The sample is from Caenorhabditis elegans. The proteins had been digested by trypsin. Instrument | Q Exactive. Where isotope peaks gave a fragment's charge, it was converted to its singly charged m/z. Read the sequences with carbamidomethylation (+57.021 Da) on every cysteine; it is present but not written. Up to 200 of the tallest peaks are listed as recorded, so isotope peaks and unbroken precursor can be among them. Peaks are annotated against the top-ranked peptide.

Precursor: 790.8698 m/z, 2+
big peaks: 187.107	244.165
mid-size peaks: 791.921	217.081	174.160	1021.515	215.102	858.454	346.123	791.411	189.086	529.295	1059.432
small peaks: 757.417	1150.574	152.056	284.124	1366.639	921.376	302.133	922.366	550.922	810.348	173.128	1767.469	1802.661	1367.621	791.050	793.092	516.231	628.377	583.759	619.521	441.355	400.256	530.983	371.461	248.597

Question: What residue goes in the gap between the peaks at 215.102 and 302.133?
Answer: The residue mass of serine (S) is 87.032, which matches the gap of 87.031.

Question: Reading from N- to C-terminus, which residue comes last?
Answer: K, that is, lysine.

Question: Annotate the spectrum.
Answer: 244.165: y2, 400.256: y4, 529.295: y5, 628.377: y6, 757.417: y7, 858.454: y8, 1021.515: y9, 1150.574: y10, 1366.639: y12, 215.102: b2, 302.133: b3, 284.124: b3-H2O, 187.107: a2, 189.086: int(SE-CO), 217.081: int(SE), 346.123: int(SEE)

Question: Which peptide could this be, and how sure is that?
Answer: DVSEEYTEVEGVPK [near certain]

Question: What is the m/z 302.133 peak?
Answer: m/z 302.133 represents b3, namely the first 3 residues (DVS), charge 1+.

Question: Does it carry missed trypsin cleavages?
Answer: Missed cleavages: none.

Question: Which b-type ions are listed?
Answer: b2 and b3.